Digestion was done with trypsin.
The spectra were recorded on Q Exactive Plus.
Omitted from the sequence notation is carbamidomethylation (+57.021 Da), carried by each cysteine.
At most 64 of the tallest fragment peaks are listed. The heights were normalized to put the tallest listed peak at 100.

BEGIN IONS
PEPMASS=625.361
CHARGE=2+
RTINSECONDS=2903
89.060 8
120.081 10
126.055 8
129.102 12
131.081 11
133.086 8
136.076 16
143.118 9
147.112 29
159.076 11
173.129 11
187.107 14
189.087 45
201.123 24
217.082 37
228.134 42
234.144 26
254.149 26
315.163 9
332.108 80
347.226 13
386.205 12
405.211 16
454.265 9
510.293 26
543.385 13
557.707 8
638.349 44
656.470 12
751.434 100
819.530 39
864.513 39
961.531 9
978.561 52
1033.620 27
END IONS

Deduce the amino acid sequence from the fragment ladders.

The precursor at m/z 625.361 with charge 2+ has a neutral mass of 1248.707 Da.

Start at 19.018 (water plus a proton) and follow the y series from the C-terminus:
y1 147.112: +128.094 = K
y2 234.144: +87.032 = S
y3 347.226: +113.082 = L/I
y4 510.293: +163.067 = Y
y5 638.349: +128.056 = Q
y6 751.434: +113.085 = L/I
y7 864.513: +113.079 = L/I
y8 978.561: +114.048 = N
Delta mass, final y ion to intact peptide (MH+): 271.15 = a stretch that the mass alone does not identify

Series: b; read from: N-terminus; start: a proton (1.007):
b2 159.076: +158.069 = a mass that would fit A + S, or G + T
b4 386.205: +227.129 = a mass that would fit A + R, or L/I + N, or Q + V

Between the cleavages of b 159.076 and y 978.561, by the precursor mass: 113.08 = L/I

Sequence with mass gaps: [gap 158.069]LNLLQYLSK. Any L could be I.

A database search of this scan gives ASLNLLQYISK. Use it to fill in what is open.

AS weighs 158.069, for the gap of 158.069.
Whole peptide: calculated 1248.708 Da, measured 1248.707.

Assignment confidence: 99%
Labelled peaks: y1-H2O (129.102); a2 (131.081); imm Y (136.076); y1 (147.112); b2 (159.076); int(SL-CO) (173.129); int(SL) (201.123); int(LN) (228.134); y2 (234.144); b3-H2O (254.149); int(SLN) (315.163); y3 (347.226); b4 (386.205); int(LQY) (405.211); y4 (510.293); y5 (638.349); y6 (751.434); y7 (864.513); y8-NH3 (961.531); y8 (978.561)
Further peaks fit a co-eluting peptide: SEDVYLALLVK, charge 2, m/z 625.36; its peaks: b2 (217.082); b3 (332.108); y5 (543.385); y6 (656.470); y7 (819.530); y9 (1033.620)